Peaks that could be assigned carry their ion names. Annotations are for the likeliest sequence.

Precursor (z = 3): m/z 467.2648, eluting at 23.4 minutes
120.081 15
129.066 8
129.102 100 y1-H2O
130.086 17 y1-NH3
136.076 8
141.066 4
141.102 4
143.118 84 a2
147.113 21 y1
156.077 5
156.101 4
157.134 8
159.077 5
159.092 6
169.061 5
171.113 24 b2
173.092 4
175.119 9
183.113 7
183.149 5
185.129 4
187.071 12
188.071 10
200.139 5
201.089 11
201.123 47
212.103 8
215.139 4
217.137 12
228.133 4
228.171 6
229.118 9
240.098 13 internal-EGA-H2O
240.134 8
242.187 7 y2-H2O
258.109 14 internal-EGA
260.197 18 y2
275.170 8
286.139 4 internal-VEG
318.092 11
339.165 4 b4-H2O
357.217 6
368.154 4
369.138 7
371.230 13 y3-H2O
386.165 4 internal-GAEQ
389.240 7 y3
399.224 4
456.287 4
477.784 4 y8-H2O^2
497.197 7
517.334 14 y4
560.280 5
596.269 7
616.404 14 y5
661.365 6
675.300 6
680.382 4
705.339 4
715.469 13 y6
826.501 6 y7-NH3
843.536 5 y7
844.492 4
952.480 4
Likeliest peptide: AVEGAEQVVKEIK
Reliability: high
Not ruled out: none found
Mods: none; Formula: C61H106N16O21; Precursor mass error: +0.5 ppm; Cleavages seen: 8 of 12; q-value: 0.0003; Precursor neutral mass: 1398.773 Da; Peptide ends: one end was not made by the enzyme

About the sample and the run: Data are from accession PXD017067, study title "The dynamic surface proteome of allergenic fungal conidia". Digestion: trypsin. MS used: Q Exactive.